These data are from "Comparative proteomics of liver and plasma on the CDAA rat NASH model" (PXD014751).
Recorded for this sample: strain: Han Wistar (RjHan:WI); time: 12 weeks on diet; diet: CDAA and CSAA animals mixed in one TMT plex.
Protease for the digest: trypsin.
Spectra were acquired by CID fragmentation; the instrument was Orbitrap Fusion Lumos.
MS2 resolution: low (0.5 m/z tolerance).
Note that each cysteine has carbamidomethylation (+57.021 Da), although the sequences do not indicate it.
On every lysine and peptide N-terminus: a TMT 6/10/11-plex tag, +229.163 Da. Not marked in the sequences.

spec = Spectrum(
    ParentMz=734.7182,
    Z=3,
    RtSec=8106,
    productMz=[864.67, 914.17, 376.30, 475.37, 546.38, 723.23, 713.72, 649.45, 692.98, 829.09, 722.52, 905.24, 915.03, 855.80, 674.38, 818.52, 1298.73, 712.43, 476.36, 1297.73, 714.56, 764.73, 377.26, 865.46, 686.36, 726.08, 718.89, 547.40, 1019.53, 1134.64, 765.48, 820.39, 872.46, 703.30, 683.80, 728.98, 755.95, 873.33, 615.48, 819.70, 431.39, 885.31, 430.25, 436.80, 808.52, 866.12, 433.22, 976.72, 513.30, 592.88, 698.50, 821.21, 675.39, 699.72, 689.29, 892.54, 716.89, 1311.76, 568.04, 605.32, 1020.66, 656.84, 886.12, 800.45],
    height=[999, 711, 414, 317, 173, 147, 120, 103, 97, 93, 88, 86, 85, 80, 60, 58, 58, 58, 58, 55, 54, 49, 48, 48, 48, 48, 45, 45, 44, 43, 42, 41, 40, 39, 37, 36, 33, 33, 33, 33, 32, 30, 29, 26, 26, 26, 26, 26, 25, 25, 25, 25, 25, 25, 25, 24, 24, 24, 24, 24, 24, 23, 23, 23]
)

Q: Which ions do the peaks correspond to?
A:
y1+	376.30
y1+ iso1	377.26
b2+	430.25
y2+	475.37
y2+ iso1	476.36
y3+	546.38
y3+ iso1	547.40
b4+	615.48
b10++	649.45
y4+	674.38
y4+ iso1	675.39
b5+	686.36
b11++	692.98
y6-H2O+	800.45
y6+	818.52
y6+ iso1	819.70
b14++	829.09
b15-H2O++ or b15-NH3++	855.80
b15++	864.67
b7+	872.46
b16-H2O++	905.24
b16++	914.17
b8+	1019.53
b8+ iso1	1020.66
b9+	1134.64
b10+	1297.73

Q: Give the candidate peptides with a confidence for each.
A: SIGQAGEFDYSGSQAVK 0.99